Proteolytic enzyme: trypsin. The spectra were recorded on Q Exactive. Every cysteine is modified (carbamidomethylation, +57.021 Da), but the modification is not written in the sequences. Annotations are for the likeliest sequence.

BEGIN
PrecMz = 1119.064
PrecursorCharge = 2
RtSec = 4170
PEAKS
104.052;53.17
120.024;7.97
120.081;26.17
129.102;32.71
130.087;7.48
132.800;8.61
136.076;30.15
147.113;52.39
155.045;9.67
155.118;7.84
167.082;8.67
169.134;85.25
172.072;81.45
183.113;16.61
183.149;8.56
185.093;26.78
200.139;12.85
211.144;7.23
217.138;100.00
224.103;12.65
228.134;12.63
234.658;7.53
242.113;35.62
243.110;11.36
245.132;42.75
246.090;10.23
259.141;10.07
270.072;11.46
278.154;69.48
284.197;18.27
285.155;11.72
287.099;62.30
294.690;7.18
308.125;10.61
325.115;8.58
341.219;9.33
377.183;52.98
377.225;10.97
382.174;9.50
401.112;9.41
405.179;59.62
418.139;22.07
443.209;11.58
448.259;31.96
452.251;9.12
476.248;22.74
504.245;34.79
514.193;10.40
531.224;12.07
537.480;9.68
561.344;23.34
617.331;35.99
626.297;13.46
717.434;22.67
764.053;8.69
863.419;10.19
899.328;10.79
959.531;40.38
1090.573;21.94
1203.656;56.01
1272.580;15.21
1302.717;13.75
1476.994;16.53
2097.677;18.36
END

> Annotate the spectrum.
147.11,y1 +K
278.15,y2 +M
377.23,y3 +V
448.26,y4 +A
561.34,y5 +I
717.43,y7 +GV
959.53,y9 +NQ
1090.57,y10 +M
1203.66,y11 +L
1302.72,y12 +V
245.13,b2 +LM
531.22,b5 +NGD
129.10,y1-H2O
130.09,y1-NH3
514.19,b5-NH3
217.14,a2
224.10,internal PSG-H2O
242.11,internal PSG
284.20,internal VIA
285.16,internal QGV
287.10,internal NGD
308.13,internal SGY
341.22,internal GVIA
405.18,internal PSGY
418.14,internal MNGD
504.25,internal PSGYV
617.33,internal PSGYVL
104.05,imm. M
136.08,imm. Y

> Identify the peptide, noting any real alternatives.
LMNGDPSGYVLMNQGVIAVMK [confident, 99%]

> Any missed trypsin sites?
No missed sites.